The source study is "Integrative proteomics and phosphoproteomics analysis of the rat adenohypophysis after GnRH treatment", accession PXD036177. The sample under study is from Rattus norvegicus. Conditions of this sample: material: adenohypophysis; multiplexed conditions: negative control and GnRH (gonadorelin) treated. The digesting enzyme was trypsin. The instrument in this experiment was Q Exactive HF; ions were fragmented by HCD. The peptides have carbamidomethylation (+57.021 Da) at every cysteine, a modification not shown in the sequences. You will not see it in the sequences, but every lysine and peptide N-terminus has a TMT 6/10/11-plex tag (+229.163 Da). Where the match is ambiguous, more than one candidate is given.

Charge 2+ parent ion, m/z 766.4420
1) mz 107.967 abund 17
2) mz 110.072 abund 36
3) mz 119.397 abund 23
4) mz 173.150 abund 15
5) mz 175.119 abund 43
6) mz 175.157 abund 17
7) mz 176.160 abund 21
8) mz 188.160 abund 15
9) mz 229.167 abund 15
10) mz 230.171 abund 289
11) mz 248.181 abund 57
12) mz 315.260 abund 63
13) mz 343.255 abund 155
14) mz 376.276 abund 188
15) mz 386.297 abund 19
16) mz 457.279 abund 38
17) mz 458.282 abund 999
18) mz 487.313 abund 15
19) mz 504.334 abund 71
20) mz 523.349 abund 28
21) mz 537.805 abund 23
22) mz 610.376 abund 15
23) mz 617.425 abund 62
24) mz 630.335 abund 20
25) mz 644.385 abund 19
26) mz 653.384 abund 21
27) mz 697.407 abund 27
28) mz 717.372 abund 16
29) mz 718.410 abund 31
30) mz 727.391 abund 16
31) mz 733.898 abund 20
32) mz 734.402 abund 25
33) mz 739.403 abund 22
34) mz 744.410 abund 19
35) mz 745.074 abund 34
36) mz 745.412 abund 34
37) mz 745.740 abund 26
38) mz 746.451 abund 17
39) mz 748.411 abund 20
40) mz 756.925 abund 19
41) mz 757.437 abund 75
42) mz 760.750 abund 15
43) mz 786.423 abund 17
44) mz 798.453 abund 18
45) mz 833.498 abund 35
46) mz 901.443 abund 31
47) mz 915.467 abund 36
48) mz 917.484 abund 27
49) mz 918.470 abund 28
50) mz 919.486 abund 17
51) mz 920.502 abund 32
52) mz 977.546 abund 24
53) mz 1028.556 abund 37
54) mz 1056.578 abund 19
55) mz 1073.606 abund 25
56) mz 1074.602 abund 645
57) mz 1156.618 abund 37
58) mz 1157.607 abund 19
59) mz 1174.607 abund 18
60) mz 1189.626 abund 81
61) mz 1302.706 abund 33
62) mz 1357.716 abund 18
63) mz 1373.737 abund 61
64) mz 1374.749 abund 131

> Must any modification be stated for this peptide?
None.

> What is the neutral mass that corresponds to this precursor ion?
1530.869 Da; that is (m/z − 1.00728) times 2.

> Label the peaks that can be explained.
b2 458.28
y8 1074.60
whole tag 230.17
y1 376.28
b1 343.26
y9 1189.63
precursor-H2O++ 757.44
y2 504.33
a1 315.26
y3 617.43
b9 1156.62
b8 1028.56
b7 915.47
y5 833.50
y7 977.55
y8++ 537.81
y8-H2O 1056.58
b6 786.42
y4 746.45
y2-NH3 487.31

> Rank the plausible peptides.
LDPGSSELQK
Estimated probability: 99%
Lower-ranked matches: none found
Looks chimeric with: SPESPSSPVSSETTSSFK [z=3] - y2 523.35, y3 610.38, b4 630.34, y4 697.41, y5 798.45, b7 901.44